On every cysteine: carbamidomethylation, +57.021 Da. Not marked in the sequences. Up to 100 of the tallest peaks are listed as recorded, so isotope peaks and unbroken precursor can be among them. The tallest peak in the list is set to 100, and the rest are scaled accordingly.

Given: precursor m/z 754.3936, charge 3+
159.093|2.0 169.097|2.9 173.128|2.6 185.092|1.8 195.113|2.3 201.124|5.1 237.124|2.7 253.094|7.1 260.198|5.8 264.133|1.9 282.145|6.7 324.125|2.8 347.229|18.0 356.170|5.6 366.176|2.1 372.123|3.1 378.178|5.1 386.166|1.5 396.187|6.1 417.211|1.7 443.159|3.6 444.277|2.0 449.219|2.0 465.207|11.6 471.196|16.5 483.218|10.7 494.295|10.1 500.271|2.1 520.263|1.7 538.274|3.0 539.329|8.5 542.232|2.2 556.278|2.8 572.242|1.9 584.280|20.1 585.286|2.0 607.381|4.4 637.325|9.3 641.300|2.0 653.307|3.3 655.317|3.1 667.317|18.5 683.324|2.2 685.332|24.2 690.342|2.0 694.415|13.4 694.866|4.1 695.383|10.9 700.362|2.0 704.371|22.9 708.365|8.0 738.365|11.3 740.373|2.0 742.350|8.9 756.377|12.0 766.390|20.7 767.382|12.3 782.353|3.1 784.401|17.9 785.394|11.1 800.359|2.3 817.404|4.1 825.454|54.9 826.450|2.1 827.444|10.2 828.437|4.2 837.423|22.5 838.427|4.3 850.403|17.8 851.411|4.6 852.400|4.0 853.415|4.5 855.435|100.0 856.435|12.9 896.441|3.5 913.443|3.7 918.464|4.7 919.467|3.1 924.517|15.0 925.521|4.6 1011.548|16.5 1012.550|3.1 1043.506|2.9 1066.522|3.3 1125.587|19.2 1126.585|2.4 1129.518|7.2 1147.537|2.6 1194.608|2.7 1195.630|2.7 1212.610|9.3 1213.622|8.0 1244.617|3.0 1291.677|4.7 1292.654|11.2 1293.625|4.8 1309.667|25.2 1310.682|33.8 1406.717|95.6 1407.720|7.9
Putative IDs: {"FAHDITVAPPSNSVMSLFSLK": "99%"}
Precursor error: +1.2 ppm | Bond coverage: 17 of 20 | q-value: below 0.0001 | Source protein: L-xylulose reductase (SMACR_02649, A0A8S9A606) | Position in protein: 10-30
Peak identities: internal AP at 169.097, internal TV-CO at 173.128, internal PS at 185.092, internal PP at 195.113, internal TV at 201.124, internal HD at 253.094, y2 at 260.198, internal PPS-H2O at 264.133, internal PPS at 282.145, y3 at 347.229, b3 at 356.170, internal HDI at 366.176, internal PSNS at 386.166, internal PPSN at 396.187, b4 at 471.196, internal PPSNS at 483.218, y4 at 494.295, b5 at 584.280, b5 13C at 585.286, y5 at 607.381, b6-H2O at 667.317, b6 at 685.332, y6 at 694.415, y13-H2O++ at 694.866, b7-H2O at 766.390, b7 at 784.401, y7 at 825.454, y7 13C at 826.450, a8 at 827.444, b8-H2O at 837.423, b8-H2O 13C at 838.427, b8 at 855.435, b8 13C at 856.435, y8 at 924.517, y8 13C at 925.521, y9 at 1011.548, y9 13C at 1012.550, y10 at 1125.587, y10 13C at 1126.585, y11-H2O at 1194.608, y11 at 1212.610, y11 13C at 1213.622, y12-H2O at 1291.677, y12-NH3 at 1292.654, y12 at 1309.667, y13 at 1406.717, y13 13C at 1407.720

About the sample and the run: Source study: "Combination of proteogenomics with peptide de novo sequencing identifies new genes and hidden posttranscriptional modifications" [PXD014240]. Source organism: Sordaria macrospora. The sample: strain: R19027 (wild type); genotype: wild type; genome: PRJNA391581; material: mycelium; time: 7 days; medium: BMM liquid medium; method: trypsin digestion, pH 8. Protease used: trypsin.